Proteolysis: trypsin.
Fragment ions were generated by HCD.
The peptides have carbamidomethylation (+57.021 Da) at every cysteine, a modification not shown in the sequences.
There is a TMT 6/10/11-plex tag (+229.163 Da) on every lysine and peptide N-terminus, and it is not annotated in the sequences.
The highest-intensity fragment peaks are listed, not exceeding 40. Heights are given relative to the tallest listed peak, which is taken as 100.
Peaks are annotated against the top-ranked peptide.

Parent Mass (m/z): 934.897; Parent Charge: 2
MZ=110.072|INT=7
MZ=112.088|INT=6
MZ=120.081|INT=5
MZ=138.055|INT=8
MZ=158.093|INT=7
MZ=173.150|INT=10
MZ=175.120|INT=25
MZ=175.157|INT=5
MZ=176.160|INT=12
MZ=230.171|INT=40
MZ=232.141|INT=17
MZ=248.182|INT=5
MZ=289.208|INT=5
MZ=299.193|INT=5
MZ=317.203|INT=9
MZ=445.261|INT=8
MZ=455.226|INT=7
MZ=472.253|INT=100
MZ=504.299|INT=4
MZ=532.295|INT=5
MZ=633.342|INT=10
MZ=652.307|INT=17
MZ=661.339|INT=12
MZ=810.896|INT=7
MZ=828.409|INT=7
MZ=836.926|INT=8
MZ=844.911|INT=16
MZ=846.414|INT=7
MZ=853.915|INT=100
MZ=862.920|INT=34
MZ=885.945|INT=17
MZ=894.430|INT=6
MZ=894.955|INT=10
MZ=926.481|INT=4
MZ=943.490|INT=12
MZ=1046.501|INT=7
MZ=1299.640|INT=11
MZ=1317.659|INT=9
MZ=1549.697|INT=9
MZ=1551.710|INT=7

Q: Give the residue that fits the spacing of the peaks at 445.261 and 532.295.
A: Observed difference: 87.034. Matching residue: serine (S). Residue mass: 87.032.

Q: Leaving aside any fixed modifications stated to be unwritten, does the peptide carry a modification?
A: Yes. Modification list: oxidation on M5 and phosphorylation on S6.

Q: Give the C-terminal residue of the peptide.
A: R (arginine).

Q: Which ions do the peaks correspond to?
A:
* 112.088 = imm(R-NH3)
* 120.081 = imm(F)
* 158.093 = y1-NH3
* 175.120 = y1
* 230.171 = cleaved tag
* 232.141 = y2
* 289.208 = a1
* 317.203 = b1
* 445.261 = b2
* 504.299 = a3
* 532.295 = b3
* 633.342 = a4
* 652.307 = y6
* 661.339 = b4
* 894.430 = y8

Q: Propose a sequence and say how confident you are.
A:
1. SQSEM[+15.9949]S[+79.9663]LEGFSEGR	good, 90%

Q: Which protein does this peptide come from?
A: Diacylglycerol lipase-alpha (Dagla, Q6WQJ1), residues 728 to 741.

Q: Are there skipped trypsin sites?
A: The peptide contains none.

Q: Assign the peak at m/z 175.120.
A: m/z 175.120: y1, the last residue (R), charge 1+.

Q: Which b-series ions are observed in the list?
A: b1, b2, b3 and b4.